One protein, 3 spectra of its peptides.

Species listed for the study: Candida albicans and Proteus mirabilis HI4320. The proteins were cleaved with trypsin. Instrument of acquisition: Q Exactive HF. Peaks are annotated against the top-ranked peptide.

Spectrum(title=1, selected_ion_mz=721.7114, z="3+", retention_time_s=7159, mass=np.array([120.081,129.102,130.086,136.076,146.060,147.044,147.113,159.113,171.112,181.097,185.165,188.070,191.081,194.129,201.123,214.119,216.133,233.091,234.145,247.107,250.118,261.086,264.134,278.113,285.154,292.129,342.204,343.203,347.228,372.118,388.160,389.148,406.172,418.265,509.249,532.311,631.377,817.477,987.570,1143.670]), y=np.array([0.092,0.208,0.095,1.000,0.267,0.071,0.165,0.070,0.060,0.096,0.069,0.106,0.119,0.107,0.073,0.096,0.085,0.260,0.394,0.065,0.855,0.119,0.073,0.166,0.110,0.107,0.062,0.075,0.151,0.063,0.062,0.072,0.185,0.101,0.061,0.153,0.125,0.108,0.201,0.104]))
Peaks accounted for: [(129.102, "y1-H2O"), (130.086, "y1-NH3"), (136.076, "Imm-Y"), (147.113, "y1"), (171.112, "int(GL)"), (201.123, "y4-NH3++"), (214.119, "int(VN)"), (216.133, "y2-H2O"), (234.145, "y2"), (250.118, "a2"), (261.086, "b2-NH3"), (264.134, "int(YQ-CO)"), (278.113, "b2"), (285.154, "int(VNA)"), (292.129, "int(YQ)"), (347.228, "y3"), (388.160, "b3-H2O"), (389.148, "b3-NH3"), (406.172, "b3"), (418.265, "y4"), (532.311, "y5"), (631.377, "y6"), (817.477, "y8"), (1143.670, "y12")]
Top hit: NYQYSGGLHGVGISVVNALSK
How sure: 99%

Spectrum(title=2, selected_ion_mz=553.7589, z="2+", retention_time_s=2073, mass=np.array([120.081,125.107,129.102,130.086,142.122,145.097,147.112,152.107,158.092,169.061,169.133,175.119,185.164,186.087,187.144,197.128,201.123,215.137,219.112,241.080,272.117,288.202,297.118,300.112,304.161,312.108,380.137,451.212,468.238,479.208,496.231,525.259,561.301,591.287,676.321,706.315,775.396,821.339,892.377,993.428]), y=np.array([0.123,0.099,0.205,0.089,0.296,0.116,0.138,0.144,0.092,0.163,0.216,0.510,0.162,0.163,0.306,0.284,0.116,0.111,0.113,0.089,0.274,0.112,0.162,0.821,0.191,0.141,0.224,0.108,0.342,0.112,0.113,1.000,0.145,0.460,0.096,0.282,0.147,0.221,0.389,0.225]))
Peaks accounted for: [(158.092, "y1-NH3"), (175.119, "y1"), (187.144, "a2"), (197.128, "b2-H2O"), (215.137, "b2"), (304.161, "y2"), (591.287, "y4"), (706.315, "y5"), (821.339, "y6"), (892.377, "y7"), (993.428, "y8")]
Top hit: LTADDTWER
How sure: 99%

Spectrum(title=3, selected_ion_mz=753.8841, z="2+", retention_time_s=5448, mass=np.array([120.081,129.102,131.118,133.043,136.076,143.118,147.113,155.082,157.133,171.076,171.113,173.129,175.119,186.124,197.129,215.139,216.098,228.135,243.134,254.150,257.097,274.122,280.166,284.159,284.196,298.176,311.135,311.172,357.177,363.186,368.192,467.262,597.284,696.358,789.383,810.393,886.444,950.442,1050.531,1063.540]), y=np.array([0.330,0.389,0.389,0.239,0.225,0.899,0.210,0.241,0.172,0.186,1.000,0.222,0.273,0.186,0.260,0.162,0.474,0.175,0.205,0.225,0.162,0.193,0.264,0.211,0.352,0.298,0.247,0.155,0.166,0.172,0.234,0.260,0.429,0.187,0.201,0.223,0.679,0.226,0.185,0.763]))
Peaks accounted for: [(120.081, "Imm-F"), (129.102, "y1-H2O"), (133.043, "Imm-C(cam)"), (143.118, "a2"), (147.113, "y1"), (171.113, "b2"), (254.150, "int(PGV)"), (284.196, "b3"), (363.186, "y3"), (368.192, "int(PGVN)"), (467.262, "int(PGVNV)"), (597.284, "y5"), (696.358, "y6"), (810.393, "y7"), (1063.540, "y10")]
Top hit: AVLC[Carbamidomethyl]PGVNVSFTDK
How sure: 99%

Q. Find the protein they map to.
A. DNA topoisomerase 4 subunit B (parE, B4F2J3, Proteus mirabilis).

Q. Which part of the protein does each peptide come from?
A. NYQYSGGLHGVGISVVNALSK (105-125), AVLCPGVNVSFTDK (193-206), LTADDTWER (308-316).

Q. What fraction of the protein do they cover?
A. 44 of the 631 residues, or 7%.